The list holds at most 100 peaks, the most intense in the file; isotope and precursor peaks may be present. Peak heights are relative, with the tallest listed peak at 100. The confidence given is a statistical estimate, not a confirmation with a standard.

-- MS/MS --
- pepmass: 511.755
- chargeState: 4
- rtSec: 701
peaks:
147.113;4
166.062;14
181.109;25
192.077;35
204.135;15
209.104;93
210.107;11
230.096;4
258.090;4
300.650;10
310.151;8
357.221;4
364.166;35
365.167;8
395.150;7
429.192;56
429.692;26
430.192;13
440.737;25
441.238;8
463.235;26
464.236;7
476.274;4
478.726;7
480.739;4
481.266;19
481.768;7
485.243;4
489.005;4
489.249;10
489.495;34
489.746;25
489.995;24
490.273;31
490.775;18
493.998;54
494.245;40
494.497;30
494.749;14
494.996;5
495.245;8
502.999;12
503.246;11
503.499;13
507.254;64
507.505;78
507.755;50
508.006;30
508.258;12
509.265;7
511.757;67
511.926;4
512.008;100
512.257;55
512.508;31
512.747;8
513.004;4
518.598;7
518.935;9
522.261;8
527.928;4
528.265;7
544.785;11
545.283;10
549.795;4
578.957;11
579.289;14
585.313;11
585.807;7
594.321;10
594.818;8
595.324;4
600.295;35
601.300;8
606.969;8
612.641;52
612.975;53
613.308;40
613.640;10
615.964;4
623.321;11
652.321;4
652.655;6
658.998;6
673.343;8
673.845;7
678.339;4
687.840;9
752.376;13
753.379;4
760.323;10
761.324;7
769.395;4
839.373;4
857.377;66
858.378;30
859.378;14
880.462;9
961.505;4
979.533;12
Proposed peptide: AHTVRHEEKVPC[Carbamidomethyl]HVC[Carbamidomethyl]GK (0.99)
Elemental formula: C85H138N30O25S2 | Protein: Myc-associated zinc finger protein (MAZ, P56270) | Precursor neutral mass: 2042.991 Da | Residues the ladder does not order: V4-E8
Marked peaks: 147.11 y1, 204.14 y2, 364.17 y3, 463.24 y4, 600.30 y5, 300.65 y5++, 760.32 y6, 857.38 y7, 429.19 y7++, 478.73 y8++, 578.96 y14+++, 612.64 y15+++, 494.00 y16++++, 209.10 b2, 310.15 b3, 480.74 b8++, 544.79 b9++, 594.32 b10++, 527.93 b13+++, 585.31 b10-H2O++, 585.81 b10-NH3++, 181.11 a2, 507.25 parent-H2O++++, 511.76 parent++++, 230.10 internal-PC[Carbamidomethyl]-CO, 258.09 internal-PC[Carbamidomethyl], 395.15 internal-PC[Carbamidomethyl]H, 210.11 b2 isotope, 365.17 y3 isotope, 429.69 y7++ isotope, 430.19 y7++ 2nd isotope, 464.24 y4 isotope, 494.25 y16++++ isotope, 494.50 y16++++ 2nd isotope, 494.75 y16++++ 3rd isotope, 507.51 parent-H2O++++ isotope, 507.76 parent-H2O++++ 2nd isotope, 508.01 parent-H2O++++ 3rd isotope, 512.01 parent++++ isotope, 512.26 parent++++ 2nd isotope, 512.51 parent++++ 3rd isotope, 528.27 b13+++ isotope, 545.28 b9++ isotope, 579.29 y14+++ isotope, 594.82 b10++ isotope, 595.32 b10++ 2nd isotope, 601.30 y5 isotope, 612.98 y15+++ isotope, 613.31 y15+++ 2nd isotope, 613.64 y15+++ 3rd isotope, 761.32 y6 isotope, 858.38 y7 isotope, 859.38 y7 2nd isotope

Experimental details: Source species: Homo sapiens. Conditions of this sample: treatment: SP1 motif DNA; method: label-free; reduction/alkylation: DTT and iodoacetamide. Digestion: trypsin. Fragmentation mode: HCD.